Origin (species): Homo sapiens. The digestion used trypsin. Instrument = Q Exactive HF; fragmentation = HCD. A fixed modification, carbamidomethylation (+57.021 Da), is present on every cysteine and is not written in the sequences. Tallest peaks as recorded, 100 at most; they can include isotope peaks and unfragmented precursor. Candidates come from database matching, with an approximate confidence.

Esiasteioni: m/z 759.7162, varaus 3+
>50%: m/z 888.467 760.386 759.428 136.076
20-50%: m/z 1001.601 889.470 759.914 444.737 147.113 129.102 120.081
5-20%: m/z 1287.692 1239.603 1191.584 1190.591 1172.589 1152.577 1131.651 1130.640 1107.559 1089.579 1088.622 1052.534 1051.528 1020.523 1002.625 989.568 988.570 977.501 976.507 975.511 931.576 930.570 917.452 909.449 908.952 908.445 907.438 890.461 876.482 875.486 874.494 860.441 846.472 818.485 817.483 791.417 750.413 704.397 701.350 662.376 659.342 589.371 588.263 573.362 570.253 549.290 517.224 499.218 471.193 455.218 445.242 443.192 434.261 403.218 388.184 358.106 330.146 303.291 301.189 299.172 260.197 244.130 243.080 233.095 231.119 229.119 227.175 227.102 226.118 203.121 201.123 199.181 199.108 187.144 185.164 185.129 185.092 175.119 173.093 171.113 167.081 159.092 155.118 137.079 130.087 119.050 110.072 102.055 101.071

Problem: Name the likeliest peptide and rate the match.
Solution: EMDIVVHTLSTYPELN[Deamidated]SSIK
How sure: secure, 99%

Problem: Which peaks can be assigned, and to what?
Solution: 102.055: a1; 110.072: immonium H; 129.102: y1-H2O; 130.087: y1-NH3; 136.076: immonium Y; 137.079: immonium Y 13C; 147.113: y1; 233.095: a2; 243.080: b2-H2O; 260.197: y2; 358.106: b3-H2O; 403.218: internal TLST; 434.261: y4; 444.737: y8++; 445.242: y8++ 13C; 471.193: b4-H2O; 549.290: y5; 570.253: b5-H2O; 588.263: b5; 662.376: y6; 791.417: y7; 888.467: y8; 889.470: y8 13C; 907.438: b8-H2O; 908.445: b8-H2O 13C; 909.449: b8-H2O 13C2; 1020.523: b9-H2O; 1051.528: y9; 1052.534: y9 13C; 1107.559: b10-H2O; 1152.577: y10; 1239.603: y11

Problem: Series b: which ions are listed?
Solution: b5.

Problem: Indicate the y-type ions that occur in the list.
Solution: y1, y2, y4, y5, y6, y7, y8, y9, y10 and y11.

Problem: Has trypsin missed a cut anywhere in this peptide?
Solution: None present.